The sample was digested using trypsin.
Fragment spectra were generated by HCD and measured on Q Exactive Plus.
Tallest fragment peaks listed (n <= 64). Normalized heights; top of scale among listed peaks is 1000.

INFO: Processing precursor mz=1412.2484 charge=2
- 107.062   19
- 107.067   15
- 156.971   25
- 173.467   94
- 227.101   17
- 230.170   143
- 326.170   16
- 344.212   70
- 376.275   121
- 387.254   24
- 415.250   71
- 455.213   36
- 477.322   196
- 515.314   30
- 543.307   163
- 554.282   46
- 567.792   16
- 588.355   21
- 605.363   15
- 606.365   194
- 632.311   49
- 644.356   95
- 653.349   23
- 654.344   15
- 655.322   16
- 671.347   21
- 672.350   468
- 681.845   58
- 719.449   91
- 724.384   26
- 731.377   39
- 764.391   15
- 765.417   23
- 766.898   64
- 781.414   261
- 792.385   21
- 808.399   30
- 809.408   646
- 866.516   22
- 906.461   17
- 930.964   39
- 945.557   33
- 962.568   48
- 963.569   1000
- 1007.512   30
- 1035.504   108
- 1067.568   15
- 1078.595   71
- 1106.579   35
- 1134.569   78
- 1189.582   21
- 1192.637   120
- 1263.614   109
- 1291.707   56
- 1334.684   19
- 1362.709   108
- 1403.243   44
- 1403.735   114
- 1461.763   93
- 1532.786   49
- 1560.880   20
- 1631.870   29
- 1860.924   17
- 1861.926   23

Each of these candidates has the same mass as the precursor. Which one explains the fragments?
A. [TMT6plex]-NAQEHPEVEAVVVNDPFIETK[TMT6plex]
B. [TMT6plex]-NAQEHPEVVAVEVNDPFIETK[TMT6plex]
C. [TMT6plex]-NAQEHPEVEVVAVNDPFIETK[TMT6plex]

Choice C, [TMT6plex]-NAQEHPEVEVVAVNDPFIETK[TMT6plex]. b and y ions with a match: 24 for A, 23 for B and 26 for C.

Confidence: 0.99
Identified fragments:
227.101: internal PE
230.170: cleaved tag
326.170: internal PEV
344.212: b1
376.275: y1
387.254: a2
415.250: b2
455.213: internal PEVE
477.322: y2
515.314: a3
543.307: b3
554.282: internal PEVEV
588.355: y3-H2O
606.365: y3
644.356: a4
653.349: internal PEVEVV
654.344: b4-H2O
655.322: b4-NH3
672.350: b4
681.845: b10^2+
719.449: y4
731.377: b11^2+
766.898: b12^2+
781.414: a5
792.385: b5-NH3
809.408: b5
866.516: y5
906.461: b6
930.964: b15^2+
945.557: y6-H2O
963.569: y6
1007.512: a7
1035.504: b7
1067.568: y17-H2O^2+
1078.595: y7
1106.579: a8
1134.569: b8
1192.637: y8
1263.614: b9
1291.707: y9
1403.243: precursor-H2O^2+
1403.735: precursor-NH3^2+
1461.763: b11
1532.786: b12
1560.880: y12
1860.924: b15
1861.926: b15 M+1